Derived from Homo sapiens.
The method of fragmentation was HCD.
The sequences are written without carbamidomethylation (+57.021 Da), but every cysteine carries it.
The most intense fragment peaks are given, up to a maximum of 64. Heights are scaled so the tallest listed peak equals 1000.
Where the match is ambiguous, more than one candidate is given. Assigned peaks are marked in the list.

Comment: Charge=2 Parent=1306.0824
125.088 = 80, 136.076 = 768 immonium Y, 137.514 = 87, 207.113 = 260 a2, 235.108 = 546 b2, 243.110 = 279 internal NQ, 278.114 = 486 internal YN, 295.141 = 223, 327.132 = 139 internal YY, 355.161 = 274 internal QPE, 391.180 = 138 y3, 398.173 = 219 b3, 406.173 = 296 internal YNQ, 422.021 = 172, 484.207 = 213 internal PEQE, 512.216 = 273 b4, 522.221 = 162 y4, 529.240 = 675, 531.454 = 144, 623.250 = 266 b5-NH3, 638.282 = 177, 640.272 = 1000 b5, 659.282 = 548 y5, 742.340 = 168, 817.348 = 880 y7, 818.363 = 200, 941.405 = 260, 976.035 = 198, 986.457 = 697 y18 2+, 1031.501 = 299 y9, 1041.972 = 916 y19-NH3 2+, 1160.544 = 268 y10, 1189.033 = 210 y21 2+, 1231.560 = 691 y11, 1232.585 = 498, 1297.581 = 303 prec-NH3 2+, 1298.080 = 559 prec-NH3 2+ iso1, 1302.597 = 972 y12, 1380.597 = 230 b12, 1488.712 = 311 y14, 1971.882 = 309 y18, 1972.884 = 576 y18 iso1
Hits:
1. AYYNQPEQESVAAETLGTHMEDK (99%)
PTMs: none
Precursor mass error: -1.6 ppm
Explained intensity: 82%
Backbone bonds with an ion: 13 of 22
Protein's organism: Homo sapiens
Measured neutral mass: 2610.150 Da
Order not shown by the fragments: A1-Y2, P6-E9, S10-V11, T15-L16, G17-T18, E21-K23